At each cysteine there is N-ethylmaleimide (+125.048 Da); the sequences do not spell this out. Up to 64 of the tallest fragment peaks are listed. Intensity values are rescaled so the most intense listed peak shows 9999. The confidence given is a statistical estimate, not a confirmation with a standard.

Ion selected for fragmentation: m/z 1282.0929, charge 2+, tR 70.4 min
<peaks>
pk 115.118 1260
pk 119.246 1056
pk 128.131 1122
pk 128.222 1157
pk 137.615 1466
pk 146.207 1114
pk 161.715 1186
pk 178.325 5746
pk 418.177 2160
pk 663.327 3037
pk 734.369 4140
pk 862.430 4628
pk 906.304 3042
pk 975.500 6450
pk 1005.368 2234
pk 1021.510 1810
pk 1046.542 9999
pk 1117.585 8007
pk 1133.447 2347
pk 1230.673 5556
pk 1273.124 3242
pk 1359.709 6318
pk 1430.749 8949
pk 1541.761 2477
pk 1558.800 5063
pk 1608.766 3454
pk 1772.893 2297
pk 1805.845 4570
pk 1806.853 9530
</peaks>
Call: MSAQDEEDVQAELAALQAEQTGTK, probability 99%
Modifications: none
Explained intensity: 68%
Bond coverage: 13 of 23
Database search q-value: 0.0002
Observed mass: 2562.171 Da
Residues whose order the peaks leave open: M1-Q4, D5-E7, E19-K24
Marked peaks:
<peaks>
pk 115.118 1260 [?]
pk 119.246 1056 [?]
pk 128.131 1122 [?]
pk 128.222 1157 [?]
pk 137.615 1466 [?]
pk 146.207 1114 [?]
pk 161.715 1186 [?]
pk 178.325 5746 [?]
pk 418.177 2160 [b(4)]
pk 663.327 3037 [y(6)]
pk 734.369 4140 [y(7)]
pk 862.430 4628 [y(8)]
pk 906.304 3042 [b(8)]
pk 975.500 6450 [y(9)]
pk 1005.368 2234 [b(9)]
pk 1021.510 1810 [?]
pk 1046.542 9999 [y(10)]
pk 1117.585 8007 [y(11)]
pk 1133.447 2347 [b(10)]
pk 1230.673 5556 [y(12)]
pk 1273.124 3242 [?]
pk 1359.709 6318 [y(13)]
pk 1430.749 8949 [y(14)]
pk 1541.761 2477 [y(15)-NH3]
pk 1558.800 5063 [y(15)]
pk 1608.766 3454 [?]
pk 1772.893 2297 [y(17)]
pk 1805.845 4570 [?]
pk 1806.853 9530 [?]
</peaks>

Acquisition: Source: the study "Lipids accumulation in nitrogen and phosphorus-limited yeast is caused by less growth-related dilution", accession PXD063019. The study's record names Yarrowia lipolytica and Rhodotorula toruloides. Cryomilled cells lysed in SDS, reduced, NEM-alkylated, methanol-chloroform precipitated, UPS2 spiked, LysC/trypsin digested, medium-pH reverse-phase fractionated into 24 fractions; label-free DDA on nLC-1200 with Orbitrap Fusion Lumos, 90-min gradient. Conditions of this sample: strain: IFO0880; material: cells; method: label-free data-dependent acquisition, Orbitrap Fusion Lumos. The sample was digested using trypsin. How were the ions fragmented? By HCD.